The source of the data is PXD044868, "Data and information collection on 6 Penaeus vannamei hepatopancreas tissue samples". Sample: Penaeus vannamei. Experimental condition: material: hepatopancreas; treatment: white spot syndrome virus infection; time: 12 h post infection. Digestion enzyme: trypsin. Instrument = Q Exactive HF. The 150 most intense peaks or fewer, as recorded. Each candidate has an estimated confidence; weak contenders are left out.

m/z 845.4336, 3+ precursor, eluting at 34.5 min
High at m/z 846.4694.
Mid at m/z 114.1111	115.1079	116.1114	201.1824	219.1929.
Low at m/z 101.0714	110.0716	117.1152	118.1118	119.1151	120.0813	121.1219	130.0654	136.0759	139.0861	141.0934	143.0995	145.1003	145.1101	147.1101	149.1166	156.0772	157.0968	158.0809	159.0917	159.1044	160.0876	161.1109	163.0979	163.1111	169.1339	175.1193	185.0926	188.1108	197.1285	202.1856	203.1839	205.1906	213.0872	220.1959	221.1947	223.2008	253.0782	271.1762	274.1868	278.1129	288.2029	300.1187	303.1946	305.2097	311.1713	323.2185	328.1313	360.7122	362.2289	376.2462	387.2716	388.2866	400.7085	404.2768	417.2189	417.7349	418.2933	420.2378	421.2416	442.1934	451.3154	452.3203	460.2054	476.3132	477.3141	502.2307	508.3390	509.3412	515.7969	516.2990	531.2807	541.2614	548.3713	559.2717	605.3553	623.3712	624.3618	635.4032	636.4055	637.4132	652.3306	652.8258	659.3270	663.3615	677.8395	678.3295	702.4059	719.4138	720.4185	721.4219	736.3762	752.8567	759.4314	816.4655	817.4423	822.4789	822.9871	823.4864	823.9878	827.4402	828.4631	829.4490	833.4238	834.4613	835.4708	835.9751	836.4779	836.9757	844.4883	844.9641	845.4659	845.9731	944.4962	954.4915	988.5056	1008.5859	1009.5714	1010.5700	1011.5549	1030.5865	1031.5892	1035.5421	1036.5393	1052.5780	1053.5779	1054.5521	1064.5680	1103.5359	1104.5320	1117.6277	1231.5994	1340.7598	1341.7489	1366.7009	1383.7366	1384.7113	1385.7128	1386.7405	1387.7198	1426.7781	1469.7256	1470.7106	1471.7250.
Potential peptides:
1) YNYK[iTRAQ8plex]DDQWSPVNPDGK[iTRAQ8plex] (confidence 99%)
PTMs: an iTRAQ 8-plex tag on K4 and an iTRAQ 8-plex tag on K16
Chemical formula: C100[13C]14H168N28[15N]2O35
Monoisotopic mass: 2533.2699 Da
Mass error: +3.6 ppm
Intensity explained: 29%
Backbone bonds with an ion: 11 of 15
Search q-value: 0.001
Measured neutral mass: 2533.279 Da
What each peak is: tag reporter (116.1114), tag reporter (114.1111), tag reporter (115.1079), y4 (720.4185), tag reporter (118.1118), tag reporter (119.1151), tag reporter (121.1219), y2 (508.3390), y1 (451.3154), Y immonium (136.0759), PVN internal (311.1713), y5 (834.4613), W immonium (159.0917), y7 (1030.5865), y4 13C (721.4219), y3 (623.3712), y4^2+ (360.7122), y1 13C (452.3203), y5 13C (835.4708), y5-H2O (816.4655), b2 (278.1129), b7 (1231.5994), y7 13C (1031.5892), tag reporter (117.1152), y7^2+ (515.7969), y2 13C (509.3412), y8 (1117.6277), b6 (1103.5359), b5 (988.5056), b6 13C (1104.5320), y5-NH3 (817.4423), y5^2+ (417.7349), y7^2+ 13C (516.2990), y4-H2O (702.4059), b9^2+ (752.8567), y3-H2O (605.3553), Q immonium (101.0714), K[iTRAQ8plex]DD internal (663.3615)